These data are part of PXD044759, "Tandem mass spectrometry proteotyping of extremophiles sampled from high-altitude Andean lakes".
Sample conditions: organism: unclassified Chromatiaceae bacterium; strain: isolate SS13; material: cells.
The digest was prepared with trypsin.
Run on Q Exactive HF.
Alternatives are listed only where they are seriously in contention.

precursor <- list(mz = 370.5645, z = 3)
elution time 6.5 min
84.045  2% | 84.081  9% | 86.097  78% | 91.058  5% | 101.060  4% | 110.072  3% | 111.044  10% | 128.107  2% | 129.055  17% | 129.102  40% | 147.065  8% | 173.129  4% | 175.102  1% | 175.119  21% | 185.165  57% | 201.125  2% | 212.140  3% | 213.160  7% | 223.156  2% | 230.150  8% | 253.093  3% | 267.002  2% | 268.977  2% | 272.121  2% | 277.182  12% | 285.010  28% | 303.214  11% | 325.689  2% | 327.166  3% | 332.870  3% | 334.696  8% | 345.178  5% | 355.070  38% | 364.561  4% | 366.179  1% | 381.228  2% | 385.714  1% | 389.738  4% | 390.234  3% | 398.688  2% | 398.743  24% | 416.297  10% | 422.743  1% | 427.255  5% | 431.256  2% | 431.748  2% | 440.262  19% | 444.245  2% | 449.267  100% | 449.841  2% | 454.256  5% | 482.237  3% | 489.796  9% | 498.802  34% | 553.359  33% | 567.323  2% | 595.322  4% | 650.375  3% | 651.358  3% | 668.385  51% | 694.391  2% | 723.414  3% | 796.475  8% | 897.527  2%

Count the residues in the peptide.
9 residues in total.

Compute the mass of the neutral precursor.
1108.672 Da, found by subtracting 1.00728 from the m/z and multiplying the difference by 3.

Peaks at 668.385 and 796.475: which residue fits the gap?
The residue mass of lysine (K) is 128.095, which matches the gap of 128.090.

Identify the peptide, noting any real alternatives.
LVTKDHIKR
Estimated probability: 0.99
Competing matches: none

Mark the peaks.
immonium K-NH3 at 84.081, immonium L/I at 86.097, immonium H at 110.072, int VT-CO at 173.129, y1 at 175.119, a2 at 185.165, int VT at 201.125, int TK-H2O at 212.140, b2 at 213.160, int TK at 230.150, int DH at 253.093, y4(2+) at 277.182, y2 at 303.214, y5-H2O(2+) at 325.689, int TKD-H2O at 327.166, y8(3+) at 332.870, y5(2+) at 334.696, int TKD at 345.178, precursor-H2O(3+) at 364.561, int DHI at 366.179, y6-H2O(2+) at 389.738, y6-NH3(2+) at 390.234, y6(2+) at 398.743, y3 at 416.297, y7-H2O(2+) at 440.262, int VTKD at 444.245, y7(2+) at 449.267, int TKDH at 482.237, y8-H2O(2+) at 489.796, y8(2+) at 498.802, y4 at 553.359, y5-H2O at 650.375, y5-NH3 at 651.358, y5 at 668.385, b6 at 694.391, y6 at 796.475, y7 at 897.527